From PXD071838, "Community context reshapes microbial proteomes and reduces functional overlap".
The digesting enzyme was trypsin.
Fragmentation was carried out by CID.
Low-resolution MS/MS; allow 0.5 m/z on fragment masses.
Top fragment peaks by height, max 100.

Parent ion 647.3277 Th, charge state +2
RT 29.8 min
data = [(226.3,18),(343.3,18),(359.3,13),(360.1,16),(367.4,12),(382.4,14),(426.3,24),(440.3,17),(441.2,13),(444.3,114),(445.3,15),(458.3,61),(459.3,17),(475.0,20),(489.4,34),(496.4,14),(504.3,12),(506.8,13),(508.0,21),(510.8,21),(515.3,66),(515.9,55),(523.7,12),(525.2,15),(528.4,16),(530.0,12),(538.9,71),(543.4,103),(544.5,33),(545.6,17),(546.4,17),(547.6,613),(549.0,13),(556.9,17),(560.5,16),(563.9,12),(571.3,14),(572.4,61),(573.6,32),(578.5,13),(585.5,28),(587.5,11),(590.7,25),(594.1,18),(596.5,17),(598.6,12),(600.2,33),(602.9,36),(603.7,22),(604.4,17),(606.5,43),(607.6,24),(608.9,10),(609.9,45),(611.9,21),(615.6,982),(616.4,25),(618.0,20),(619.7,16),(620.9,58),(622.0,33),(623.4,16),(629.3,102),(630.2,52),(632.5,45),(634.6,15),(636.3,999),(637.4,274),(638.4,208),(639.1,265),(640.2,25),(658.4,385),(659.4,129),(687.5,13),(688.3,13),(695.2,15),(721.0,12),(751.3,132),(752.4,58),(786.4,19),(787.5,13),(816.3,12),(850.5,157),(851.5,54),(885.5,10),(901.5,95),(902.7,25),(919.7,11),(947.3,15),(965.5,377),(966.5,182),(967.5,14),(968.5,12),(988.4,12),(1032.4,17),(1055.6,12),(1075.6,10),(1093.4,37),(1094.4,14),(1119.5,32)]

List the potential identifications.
{"SLKDVDM(ox)NSLR": "very high"}

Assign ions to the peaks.
426.3 (b4-H2O); 444.3 (b4); 445.3 (b4 isotope); 489.4 (y4); 543.4 (b5); 544.5 (b5 isotope); 547.6 (y9++); 636.3 (y5); 637.4 (y5 isotope); 658.4 (b6); 659.4 (b6 isotope); 751.3 (y6); 752.4 (y6 isotope); 850.5 (y7); 851.5 (y7 isotope); 901.5 (b8-H2O); 902.7 (b8-H2O isotope); 965.5 (y8); 966.5 (y8 isotope); 1119.5 (b10)

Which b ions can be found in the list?
b4, b5, b6 and b10.

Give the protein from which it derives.
Alanine--tRNA ligase (alaS, A0A1M5ZIY5, Butyrivibrio fibrisolvens), residues 784 to 794.

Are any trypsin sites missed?
The chain stayed uncut after K3, which makes 1.

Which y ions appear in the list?
y4, y5, y6, y7, y8 and y9.